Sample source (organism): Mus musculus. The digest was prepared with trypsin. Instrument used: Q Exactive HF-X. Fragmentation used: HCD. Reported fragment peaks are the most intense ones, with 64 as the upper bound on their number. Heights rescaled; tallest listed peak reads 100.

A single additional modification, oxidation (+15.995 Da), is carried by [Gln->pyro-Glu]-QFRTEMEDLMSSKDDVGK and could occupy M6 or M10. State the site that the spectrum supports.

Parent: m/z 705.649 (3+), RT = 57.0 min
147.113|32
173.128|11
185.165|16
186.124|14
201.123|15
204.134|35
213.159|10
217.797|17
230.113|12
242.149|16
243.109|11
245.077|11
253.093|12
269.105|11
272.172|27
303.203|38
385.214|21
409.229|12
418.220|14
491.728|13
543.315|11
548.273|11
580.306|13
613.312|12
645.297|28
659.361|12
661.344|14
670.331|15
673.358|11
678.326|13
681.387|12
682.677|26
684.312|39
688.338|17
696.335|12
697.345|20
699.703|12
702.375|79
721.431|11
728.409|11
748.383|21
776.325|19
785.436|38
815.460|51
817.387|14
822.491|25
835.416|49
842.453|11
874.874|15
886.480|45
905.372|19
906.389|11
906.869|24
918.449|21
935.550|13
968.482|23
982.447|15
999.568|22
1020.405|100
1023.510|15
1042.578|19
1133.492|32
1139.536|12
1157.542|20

Result: site M10, [Gln->pyro-Glu]-QFRTEMEDLM[Oxidation]SSKDDVGK. The modification must be on M10, not on M6, to fit b7 at 905.372, b8 at 1020.405 and b9 at 1133.492.

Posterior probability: 99%
Ions assigned:
- 147.11: y1
- 204.13: y2
- 303.20: y3
- 661.34: y6
- 748.38: y7
- 835.42: y8
- 982.45: y9
- 491.73: y9²⁺
- 548.27: y10²⁺
- 645.30: b5
- 905.37: b7
- 1020.41: b8
- 1133.49: b9
- 906.87: b15²⁺
- 186.12: y2-H2O
- 918.45: y9-CH4SO
- 684.31: p-CH4SO³⁺